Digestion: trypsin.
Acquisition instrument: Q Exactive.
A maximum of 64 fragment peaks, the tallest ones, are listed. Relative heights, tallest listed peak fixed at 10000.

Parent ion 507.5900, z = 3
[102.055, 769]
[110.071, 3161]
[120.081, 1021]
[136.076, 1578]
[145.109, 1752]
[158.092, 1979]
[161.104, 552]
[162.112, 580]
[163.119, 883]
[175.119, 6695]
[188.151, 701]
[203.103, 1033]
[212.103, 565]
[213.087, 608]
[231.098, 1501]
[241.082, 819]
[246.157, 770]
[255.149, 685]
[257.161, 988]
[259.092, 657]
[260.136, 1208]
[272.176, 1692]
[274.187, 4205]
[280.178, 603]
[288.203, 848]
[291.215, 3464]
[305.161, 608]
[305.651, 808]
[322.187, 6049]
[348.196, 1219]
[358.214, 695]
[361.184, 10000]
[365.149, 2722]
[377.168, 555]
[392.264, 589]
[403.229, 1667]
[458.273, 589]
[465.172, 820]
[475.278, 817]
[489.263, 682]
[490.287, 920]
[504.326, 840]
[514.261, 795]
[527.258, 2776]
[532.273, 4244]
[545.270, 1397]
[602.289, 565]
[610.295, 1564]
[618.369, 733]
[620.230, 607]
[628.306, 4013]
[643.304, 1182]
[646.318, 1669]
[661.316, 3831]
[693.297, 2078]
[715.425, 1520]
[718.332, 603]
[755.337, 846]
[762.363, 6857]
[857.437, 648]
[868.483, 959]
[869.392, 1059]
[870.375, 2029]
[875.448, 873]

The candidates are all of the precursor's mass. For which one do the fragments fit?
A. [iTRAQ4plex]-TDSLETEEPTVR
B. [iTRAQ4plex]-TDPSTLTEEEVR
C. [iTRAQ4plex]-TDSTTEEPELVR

[iTRAQ4plex]-TDPSTLTEEEVR, option B. Totals of matched b and y ions: 4 for A, 11 for B and 4 for C.

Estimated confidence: 99%
Labelled peaks: imm(E) = 102.06, whole tag = 145.11, y1-17 = 158.09, y1 = 175.12, int TE-28 = 203.10, int DP = 213.09, int TE = 231.10, int EE-18 = 241.08, b1 = 246.16, y2-17 = 257.16, int EE = 259.09, y2 = 274.19, b2 = 361.18, y3 = 403.23, y4-18 = 514.26, b4-18 = 527.26, y4 = 532.27, b4 = 545.27, b5-18 = 628.31, y5-18 = 643.30, b5 = 646.32, y5 = 661.32, y6 = 762.36, y7-18 = 857.44, y7 = 875.45